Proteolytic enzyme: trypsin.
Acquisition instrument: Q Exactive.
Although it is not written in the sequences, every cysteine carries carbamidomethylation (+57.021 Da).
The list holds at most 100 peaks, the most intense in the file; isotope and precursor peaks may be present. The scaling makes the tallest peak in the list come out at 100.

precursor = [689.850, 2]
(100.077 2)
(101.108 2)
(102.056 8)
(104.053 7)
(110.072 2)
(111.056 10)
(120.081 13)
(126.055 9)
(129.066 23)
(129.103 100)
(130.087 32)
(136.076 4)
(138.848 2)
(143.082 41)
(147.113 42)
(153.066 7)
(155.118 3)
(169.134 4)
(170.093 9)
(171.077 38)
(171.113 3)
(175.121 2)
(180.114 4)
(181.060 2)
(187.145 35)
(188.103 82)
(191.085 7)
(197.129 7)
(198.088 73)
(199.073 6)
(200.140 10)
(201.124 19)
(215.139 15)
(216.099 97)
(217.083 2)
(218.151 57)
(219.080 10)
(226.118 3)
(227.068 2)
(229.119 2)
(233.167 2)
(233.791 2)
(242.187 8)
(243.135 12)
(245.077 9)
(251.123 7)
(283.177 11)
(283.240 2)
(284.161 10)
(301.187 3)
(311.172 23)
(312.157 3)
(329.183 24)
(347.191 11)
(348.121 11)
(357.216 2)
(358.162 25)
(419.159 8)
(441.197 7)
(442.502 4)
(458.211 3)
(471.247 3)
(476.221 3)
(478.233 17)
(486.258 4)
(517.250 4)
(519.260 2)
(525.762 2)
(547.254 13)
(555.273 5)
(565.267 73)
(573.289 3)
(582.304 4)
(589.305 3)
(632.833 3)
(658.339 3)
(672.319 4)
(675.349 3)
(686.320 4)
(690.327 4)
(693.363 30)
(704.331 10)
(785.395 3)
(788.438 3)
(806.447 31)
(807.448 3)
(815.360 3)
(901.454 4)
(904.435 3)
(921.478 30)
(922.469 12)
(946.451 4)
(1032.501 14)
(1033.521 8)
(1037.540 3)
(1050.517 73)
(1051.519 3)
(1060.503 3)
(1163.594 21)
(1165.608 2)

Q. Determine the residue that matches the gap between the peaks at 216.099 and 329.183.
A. The peaks are 113.084 apart, matching leucine or isoleucine (L/I) with residue mass 113.084.

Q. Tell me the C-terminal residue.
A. K, lysine.

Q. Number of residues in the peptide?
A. 12 residues in total.

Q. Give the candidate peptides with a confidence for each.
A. NTIEDLKSMEAK
Confidence in the match: 0.99

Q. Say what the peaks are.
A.
ion	m/z
y1-H2O	129.103
b2	216.099
a2	188.103
y5	565.267
b2-H2O	198.088
y9	1050.517
y2	218.151
y1	147.113
internal-TI-CO	187.145
y1-NH3	130.087
y7	806.447
y6	693.363
y8	921.478
internal-IED	358.162
b3	329.183
b3-H2O	311.172
y10	1163.594
y2-NH3	201.124
y4	478.233
internal-TI	215.139
b9	1032.501
y5-H2O	547.254
internal-IE	243.135
internal-SME	348.121
y3	347.191
y2-H2O	200.140
internal-SM	219.080
internal-ED	245.077
internal-LK	242.187
E immonium	102.056
internal-SMEA	419.159
b4-NH3	441.197
internal-SM-CO	191.085
M immonium	104.053
internal-TI-H2O	197.129
b2-NH3	199.073
internal-EDLK	486.258
y10 2+	582.304
y9-NH3 2+	517.250
internal-KSME	476.221
y7 iso1	807.448
y11 2+	632.833
a3	301.187
y6-H2O	675.349
y9 iso1	1051.519
y7-H2O	788.438
b3-NH3	312.157
internal-IEDL	471.247
internal-ED-CO	217.083
y9 2+	525.762
K immonium	101.108
internal-DLK	357.216
internal-ED-H2O	227.068
internal-DL	229.119

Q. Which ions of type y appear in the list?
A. y1, y2, y3, y4, y5, y6, y7, y8, y9, y10 and y11.

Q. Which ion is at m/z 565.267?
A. m/z: 565.267 | Ion: y5 | Description: the last 5 residues (SMEAK), charge 1+